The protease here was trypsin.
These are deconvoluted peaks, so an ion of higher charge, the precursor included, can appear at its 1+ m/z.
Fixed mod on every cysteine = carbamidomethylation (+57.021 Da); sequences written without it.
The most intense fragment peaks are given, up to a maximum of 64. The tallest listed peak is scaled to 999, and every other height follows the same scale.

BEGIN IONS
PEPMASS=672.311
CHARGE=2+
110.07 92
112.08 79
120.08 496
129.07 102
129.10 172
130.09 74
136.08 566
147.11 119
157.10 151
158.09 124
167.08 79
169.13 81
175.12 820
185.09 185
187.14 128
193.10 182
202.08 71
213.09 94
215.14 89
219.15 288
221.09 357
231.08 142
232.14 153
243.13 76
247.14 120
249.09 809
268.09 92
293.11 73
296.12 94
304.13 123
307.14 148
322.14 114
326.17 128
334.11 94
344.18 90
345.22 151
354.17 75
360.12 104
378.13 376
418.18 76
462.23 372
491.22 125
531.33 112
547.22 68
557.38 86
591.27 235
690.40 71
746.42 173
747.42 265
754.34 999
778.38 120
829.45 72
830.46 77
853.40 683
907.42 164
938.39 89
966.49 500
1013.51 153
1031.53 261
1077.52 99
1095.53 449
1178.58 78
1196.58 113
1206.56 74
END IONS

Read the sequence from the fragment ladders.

Precursor record: m/z 672.311 | charge 2+ | neutral mass 1342.607 Da.

y series | from C-terminus | start H2O + H+ (19.018):
y1 175.12: +156.10 = R
y ion 462.23: +287.11 = a gap consistent with T + W
y ion 591.27: +129.04 = E
y ion 754.34: +163.07 = Y
y ion 853.40: +99.06 = V
y ion 966.49: +113.09 = L/I
y ion 1095.53: +129.04 = E
y ion 1196.58: +101.05 = T
From the last y ion to the intact peptide (MH+): 147.03 = M(+15.99)

From the N-terminus, the b series, with one proton (1.007) as its origin:
b2 249.09: +248.08 = a gap consistent with M(+15.99) + T
b3 378.13: +129.04 = E
b4 491.22: +113.09 = L/I

From these steps alone: M(+15.99)TELVYE(287.11 Da)R. L stands for leucine or isoleucine, which have the same mass.

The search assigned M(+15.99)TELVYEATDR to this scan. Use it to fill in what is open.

287.11 Da is ATD, whose residues add up to 287.112.
Peptide mass: 1342.607 Da (calculated).

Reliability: 99%
Ions assigned: 136.08 is imm. Y, 158.09 is y1-17, 175.12 is y1, 185.09 is b2-64, 215.14 is internal EL-28, 221.09 is a2, 231.08 is b2-18, 243.13 is internal EL, 249.09 is b2, 293.11 is internal YE, 326.17 is internal TEL-18, 344.18 is internal TEL, 360.12 is b3-18, 378.13 is b3, 462.23 is y4, 491.22 is b4, 591.27 is y5, 754.34 is y6, 853.40 is y7, 966.49 is y8, 1077.52 is y9-18, 1095.53 is y9, 1196.58 is y10